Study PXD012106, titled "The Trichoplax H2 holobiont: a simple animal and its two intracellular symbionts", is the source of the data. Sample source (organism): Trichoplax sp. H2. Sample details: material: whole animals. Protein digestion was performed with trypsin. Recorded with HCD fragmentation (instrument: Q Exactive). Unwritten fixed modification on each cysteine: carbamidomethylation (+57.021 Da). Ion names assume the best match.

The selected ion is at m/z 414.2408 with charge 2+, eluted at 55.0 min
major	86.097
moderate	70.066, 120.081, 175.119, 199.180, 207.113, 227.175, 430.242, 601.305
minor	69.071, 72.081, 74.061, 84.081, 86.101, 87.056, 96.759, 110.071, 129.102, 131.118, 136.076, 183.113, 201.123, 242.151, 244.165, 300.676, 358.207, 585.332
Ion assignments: imm(L/I) = 86.10, a2 = 199.18, y6 = 601.31, y4 = 430.24, y4-NH3++ = 207.11, imm(P) = 70.07, b2 = 227.18, y1 = 175.12, imm(N) = 87.06
Candidates:
1) ILGNPSAR (confidence 90%)
Elemental formula: C35H62N12O11
Theoretical neutral mass: 826.4661 Da
Explained intensity: 78%
Bond coverage: 3 of 7
Source protein: DSBA-like thioredoxin domain-containing protein (TRIADDRAFT_56055, B3RTU9)
Observed mass: 826.467 Da
Residues the ladder does not order: G3-N4, P5-A7